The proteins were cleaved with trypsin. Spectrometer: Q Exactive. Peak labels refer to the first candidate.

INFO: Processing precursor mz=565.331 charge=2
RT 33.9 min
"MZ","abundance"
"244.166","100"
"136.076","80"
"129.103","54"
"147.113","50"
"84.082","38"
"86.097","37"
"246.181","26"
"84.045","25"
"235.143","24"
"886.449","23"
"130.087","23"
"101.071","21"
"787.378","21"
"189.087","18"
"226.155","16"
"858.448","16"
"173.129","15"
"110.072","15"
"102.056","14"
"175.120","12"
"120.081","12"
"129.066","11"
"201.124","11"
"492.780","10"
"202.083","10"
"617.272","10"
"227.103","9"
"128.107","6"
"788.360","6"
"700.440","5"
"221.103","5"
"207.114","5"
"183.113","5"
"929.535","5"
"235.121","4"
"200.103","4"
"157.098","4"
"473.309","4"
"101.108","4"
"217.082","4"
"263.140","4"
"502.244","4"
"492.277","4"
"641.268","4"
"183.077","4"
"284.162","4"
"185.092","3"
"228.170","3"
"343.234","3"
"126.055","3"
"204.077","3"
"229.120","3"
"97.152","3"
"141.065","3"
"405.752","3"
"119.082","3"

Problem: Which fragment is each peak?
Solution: y1 (147.113); y2 (246.181); y4 (473.309); y6 (700.440); y8 (929.535); b2 (201.124); y1-H2O (129.103); y1-NH3 (130.087); y2-H2O (228.170); b2-H2O (183.113); b3-H2O (284.162); a2 (173.129); Imm-Q-NH3 (84.045); Imm-K-NH3 (84.082); Imm-L/I (86.097); Imm-Q (101.071); Imm-K (101.108)

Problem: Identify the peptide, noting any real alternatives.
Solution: VTTQNLQVVK
Confidence: 0.99

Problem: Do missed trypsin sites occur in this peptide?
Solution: There are none.

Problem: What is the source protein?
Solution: Large ribosomal subunit protein uL3 (rplC, A1B027), residues 172 to 181.

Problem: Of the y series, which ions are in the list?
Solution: y1, y2, y4, y6 and y8.